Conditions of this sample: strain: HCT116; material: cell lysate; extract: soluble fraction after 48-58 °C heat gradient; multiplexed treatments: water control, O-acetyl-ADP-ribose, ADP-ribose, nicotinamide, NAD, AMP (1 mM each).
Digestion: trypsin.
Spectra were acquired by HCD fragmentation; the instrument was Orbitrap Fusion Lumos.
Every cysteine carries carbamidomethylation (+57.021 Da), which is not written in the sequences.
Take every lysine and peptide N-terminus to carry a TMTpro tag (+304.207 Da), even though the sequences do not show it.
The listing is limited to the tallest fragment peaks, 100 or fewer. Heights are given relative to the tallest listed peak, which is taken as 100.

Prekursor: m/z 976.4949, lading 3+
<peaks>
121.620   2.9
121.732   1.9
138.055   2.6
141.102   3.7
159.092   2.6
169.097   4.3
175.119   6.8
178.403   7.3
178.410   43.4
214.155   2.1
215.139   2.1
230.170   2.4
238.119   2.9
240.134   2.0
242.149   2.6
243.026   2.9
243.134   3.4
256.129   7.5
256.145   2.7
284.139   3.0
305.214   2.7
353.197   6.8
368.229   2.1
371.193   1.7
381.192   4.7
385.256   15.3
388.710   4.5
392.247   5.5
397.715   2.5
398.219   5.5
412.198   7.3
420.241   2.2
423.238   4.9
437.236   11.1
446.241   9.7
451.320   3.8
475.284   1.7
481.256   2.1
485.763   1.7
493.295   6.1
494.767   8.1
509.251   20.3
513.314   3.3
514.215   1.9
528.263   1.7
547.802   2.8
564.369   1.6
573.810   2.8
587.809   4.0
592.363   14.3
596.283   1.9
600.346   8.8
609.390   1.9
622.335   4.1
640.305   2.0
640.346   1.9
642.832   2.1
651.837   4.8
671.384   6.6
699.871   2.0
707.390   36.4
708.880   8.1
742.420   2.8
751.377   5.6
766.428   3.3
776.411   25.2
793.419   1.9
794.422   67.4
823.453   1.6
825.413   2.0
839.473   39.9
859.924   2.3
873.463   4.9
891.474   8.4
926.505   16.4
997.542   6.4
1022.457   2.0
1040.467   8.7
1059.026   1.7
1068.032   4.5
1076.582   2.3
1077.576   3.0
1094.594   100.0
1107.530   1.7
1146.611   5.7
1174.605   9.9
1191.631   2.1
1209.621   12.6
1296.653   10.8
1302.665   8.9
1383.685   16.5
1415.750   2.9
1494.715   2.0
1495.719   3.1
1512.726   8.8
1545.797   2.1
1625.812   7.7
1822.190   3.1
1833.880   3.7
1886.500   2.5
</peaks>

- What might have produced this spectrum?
  #1 STVDSPPWQLESSDPASPAASQPLR, probability 99%

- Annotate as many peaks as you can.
  y(1): 175.119
y(3): 385.256
y(4): 513.314
y(5): 600.346
y(6): 671.384
y(7): 742.420
y(8): 839.473
y(8)(2+): 420.241
y(9): 926.505
y(10): 997.542
y(11): 1094.594
y(11)(2+): 547.802
y(12): 1209.621
y(13): 1296.653
y(14): 1383.685
y(15): 1512.726
y(16): 1625.812
b(1): 392.247
b(2): 493.295
b(3): 592.363
b(4): 707.390
b(5): 794.422
b(6): 891.474
b(8): 1174.605
b(9): 1302.665
b(10): 1415.750
b(14): 1833.880
y(3)-17: 368.229
y(11)-18: 1076.582
y(11)-17: 1077.576
y(15)-18: 1494.715
y(20)-17(2+): 1059.026
b(2)-18: 475.284
b(5)-18: 776.411
b(6)-18: 873.463
a(3): 564.369
a(5): 766.428
a(8): 1146.611
PA-28 internal: 141.102
PA internal: 169.097
QL-28 internal: 214.155
LE-28 internal: 215.139
PAS-18 internal: 238.119
PAA internal: 240.134
QL internal: 242.149
LE internal: 243.134
PAS internal: 256.129
PW-28 internal: 256.145
PW internal: 284.139
QLE internal: 371.193
PPW internal: 381.192
PWQ internal: 412.198
PPWQ internal: 509.251
PPWQL internal: 622.335
PPWQLE internal: 751.377
immonium W: 159.092
cleaved tag: 305.214
y(15)-18 isotope: 1495.719

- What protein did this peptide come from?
  Protein Daple (CCDC88C, Q9P219), residues 1428 to 1452.

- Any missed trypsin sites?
  Missed sites: 0.

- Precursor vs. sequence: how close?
  Calculated m/z: 976.4950; error: -0.2 ppm.